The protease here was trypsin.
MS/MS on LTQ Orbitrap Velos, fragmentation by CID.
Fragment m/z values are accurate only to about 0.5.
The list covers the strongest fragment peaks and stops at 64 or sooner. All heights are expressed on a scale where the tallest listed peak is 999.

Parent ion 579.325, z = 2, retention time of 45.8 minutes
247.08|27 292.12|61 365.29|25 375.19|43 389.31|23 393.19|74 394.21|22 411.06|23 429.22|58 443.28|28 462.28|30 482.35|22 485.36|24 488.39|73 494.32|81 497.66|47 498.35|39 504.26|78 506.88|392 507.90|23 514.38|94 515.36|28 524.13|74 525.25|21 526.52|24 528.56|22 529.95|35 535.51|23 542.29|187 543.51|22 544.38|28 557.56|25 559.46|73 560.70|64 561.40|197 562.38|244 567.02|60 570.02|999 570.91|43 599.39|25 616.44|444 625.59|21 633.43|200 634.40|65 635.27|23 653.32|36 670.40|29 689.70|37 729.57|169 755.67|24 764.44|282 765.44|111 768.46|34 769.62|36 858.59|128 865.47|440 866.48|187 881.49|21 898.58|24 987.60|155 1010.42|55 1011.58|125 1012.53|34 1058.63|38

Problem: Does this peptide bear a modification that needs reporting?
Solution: None.

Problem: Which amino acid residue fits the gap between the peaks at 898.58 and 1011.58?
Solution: Measured gap 113.00 versus residue mass 113.08: a match to leucine or isoleucine (L/I).

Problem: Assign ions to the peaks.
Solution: 488.39 (y4), 559.46 (y5), 616.44 (y6), 729.57 (y7), 365.29 (y7^2+), 858.59 (y8), 987.60 (y9), 494.32 (y9^2+), 1058.63 (y10), 429.22 (b4), 542.29 (b5), 670.40 (b7), 898.58 (b9), 1011.58 (b10), 514.38 (a5), 570.02 (precursor-H2O^2+), 1012.53 (b10 13C)

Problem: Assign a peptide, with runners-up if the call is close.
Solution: VAEELGADLIK - 99%

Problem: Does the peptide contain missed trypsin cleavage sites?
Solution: None were missed.

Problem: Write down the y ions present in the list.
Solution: y4, y5, y6, y7, y8, y9 and y10.